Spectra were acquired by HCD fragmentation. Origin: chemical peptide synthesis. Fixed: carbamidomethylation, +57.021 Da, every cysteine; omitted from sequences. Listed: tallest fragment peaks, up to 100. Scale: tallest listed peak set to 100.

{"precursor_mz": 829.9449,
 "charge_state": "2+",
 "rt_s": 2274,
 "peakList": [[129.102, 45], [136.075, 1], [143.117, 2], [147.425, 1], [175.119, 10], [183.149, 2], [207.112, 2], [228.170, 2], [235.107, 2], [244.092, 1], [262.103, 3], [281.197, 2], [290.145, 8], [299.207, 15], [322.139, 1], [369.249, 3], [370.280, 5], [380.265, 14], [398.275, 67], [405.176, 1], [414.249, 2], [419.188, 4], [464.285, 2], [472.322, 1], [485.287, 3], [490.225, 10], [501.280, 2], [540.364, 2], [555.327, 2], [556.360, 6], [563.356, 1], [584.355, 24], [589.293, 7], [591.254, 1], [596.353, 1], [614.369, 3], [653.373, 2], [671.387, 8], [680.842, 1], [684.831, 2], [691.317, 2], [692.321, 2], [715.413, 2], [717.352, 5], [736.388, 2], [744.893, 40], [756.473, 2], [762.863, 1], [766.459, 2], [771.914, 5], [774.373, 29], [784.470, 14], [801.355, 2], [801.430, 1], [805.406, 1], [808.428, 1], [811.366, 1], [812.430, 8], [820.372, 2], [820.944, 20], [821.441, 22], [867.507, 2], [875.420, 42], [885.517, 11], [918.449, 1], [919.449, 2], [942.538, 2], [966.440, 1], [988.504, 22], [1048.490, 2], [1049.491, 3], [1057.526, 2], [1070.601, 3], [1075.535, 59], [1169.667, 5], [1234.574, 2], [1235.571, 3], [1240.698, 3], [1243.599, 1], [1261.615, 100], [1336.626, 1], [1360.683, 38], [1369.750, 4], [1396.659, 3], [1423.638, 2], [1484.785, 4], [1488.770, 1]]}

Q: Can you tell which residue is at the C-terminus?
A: R = arginine.

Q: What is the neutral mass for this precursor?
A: 1657.875 Da [(m/z − 1.00728) × 2].

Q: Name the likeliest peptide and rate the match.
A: GIKVWSLTGQVAEDR (99%)

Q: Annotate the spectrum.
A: y1 (175.119); y2 (290.145); y3 (419.188); y4 (490.225); y5 (589.293); y6 (717.352); y7 (774.373); y8 (875.420); y9 (988.504); y10 (1075.535); y11 (1261.615); y12 (1360.683); y12^2 (680.842); y13 (1488.770); y13^2 (744.893); y14^2 (801.430); b3 (299.207); b4 (398.275); b5 (584.355); b6 (671.387); b7 (784.470); b8 (885.517); b9 (942.538); b10 (1070.601); b11 (1169.667); b12 (1240.698); b13 (1369.750); b14 (1484.785); y10-18 (1057.526); y11-18 (1243.599); b3-18 (281.197); b4-18 (380.265); b6-18 (653.373); b7-18 (766.459); b8-18 (867.507); a2 (143.117); a4 (370.280); a5 (556.360); a7 (756.473); precursor-18^2 (820.944); KV internal (228.170); KVW internal (414.249); KVWS internal (501.280); precursor-18^2 13C (821.441)

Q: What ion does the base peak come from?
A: The signal at m/z 1261.615 is annotated y11: the last 11 residues (WSLTGQVAEDR), charge 1+.

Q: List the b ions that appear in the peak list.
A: b3, b4, b5, b6, b7, b8, b9, b10, b11, b12, b13 and b14.

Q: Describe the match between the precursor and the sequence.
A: Referenced to the computed m/z of 829.9467, the error is -2.1 ppm.

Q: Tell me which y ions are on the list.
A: y1, y2, y3, y4, y5, y6, y7, y8, y9, y10, y11, y12, y13 and y14.